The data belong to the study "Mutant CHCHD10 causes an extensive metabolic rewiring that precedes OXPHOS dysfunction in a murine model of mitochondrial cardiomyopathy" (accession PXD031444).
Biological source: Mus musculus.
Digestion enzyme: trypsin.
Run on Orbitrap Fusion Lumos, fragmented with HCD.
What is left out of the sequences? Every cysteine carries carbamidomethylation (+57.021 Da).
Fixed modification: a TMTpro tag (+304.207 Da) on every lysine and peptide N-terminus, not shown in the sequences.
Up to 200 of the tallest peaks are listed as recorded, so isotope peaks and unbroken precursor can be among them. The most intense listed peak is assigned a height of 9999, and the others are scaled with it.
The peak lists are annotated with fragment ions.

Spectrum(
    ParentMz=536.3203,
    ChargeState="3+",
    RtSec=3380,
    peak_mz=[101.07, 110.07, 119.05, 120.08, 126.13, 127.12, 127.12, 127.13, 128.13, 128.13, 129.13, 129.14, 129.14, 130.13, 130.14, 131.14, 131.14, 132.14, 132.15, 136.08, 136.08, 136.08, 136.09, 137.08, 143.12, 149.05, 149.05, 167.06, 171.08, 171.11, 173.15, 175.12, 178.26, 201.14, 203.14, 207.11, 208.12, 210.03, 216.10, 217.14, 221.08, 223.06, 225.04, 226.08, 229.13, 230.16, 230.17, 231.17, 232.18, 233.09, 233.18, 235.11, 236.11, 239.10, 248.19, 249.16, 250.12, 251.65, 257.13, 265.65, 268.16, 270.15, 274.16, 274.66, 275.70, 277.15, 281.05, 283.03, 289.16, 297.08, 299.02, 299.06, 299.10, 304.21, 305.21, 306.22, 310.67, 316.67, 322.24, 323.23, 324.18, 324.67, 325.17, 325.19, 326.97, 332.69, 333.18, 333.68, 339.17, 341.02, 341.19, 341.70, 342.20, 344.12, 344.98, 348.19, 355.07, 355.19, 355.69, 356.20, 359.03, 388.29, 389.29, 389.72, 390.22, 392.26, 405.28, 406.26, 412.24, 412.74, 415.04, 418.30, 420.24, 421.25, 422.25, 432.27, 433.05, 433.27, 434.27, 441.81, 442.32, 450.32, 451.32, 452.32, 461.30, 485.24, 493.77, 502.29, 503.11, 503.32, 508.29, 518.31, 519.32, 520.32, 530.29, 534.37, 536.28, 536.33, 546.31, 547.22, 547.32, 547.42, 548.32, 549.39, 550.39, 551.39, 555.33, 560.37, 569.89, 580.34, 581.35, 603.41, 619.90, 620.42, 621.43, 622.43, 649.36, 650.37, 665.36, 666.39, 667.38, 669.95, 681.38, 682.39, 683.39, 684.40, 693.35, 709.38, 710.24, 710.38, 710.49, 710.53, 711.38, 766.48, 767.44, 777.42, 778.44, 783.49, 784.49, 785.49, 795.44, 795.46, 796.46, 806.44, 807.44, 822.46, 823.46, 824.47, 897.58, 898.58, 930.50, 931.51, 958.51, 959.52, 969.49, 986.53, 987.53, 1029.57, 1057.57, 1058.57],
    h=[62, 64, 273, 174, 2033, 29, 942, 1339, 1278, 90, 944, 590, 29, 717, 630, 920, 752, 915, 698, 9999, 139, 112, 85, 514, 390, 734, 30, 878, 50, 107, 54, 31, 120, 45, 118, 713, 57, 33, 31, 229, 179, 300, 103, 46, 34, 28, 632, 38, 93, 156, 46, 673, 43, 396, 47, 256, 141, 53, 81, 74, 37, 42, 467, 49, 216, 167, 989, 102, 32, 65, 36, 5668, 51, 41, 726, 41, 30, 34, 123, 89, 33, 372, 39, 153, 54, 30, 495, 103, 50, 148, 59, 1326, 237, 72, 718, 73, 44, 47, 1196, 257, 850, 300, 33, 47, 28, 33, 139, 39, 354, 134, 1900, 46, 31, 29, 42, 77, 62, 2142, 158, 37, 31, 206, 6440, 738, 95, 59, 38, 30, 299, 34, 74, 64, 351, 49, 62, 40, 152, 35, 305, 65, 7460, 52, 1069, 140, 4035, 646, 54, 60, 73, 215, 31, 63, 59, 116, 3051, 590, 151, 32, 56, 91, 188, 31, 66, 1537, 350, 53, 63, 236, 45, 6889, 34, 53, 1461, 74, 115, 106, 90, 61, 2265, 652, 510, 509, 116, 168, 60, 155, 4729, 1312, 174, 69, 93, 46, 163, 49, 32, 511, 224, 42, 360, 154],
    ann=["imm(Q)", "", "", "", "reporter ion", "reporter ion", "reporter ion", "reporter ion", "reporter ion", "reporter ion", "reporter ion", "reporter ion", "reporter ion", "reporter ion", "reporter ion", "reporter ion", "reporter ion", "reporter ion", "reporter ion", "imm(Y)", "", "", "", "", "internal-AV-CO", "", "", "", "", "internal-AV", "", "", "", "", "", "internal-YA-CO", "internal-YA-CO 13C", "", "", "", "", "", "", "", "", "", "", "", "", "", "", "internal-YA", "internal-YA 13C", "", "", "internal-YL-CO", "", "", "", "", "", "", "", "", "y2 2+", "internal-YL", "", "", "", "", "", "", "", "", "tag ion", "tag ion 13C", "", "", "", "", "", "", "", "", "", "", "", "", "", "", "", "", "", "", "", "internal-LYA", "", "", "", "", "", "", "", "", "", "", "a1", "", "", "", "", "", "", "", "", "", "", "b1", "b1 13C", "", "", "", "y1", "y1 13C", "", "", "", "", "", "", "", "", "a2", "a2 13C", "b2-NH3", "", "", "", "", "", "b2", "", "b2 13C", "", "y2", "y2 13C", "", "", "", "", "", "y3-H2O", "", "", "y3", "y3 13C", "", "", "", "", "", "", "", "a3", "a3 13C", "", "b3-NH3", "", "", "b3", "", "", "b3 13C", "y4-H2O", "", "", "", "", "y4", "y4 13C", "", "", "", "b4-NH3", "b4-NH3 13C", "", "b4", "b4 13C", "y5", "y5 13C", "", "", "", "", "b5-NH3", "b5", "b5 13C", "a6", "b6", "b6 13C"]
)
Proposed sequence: QNYLYAVK - firm, 99%
Mods: only the fixed ones
Chemical formula: C63[13C]14H121N13[15N]4O19
Mass error: +0.9 ppm
Bond coverage: 7 of 7
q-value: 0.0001
Source protein: NADH dehydrogenase [ubiquinone] 1 subunit C2 (Ndufc2, Q9CQ54)
Taxon: Mus musculus
Order not shown by the fragments: none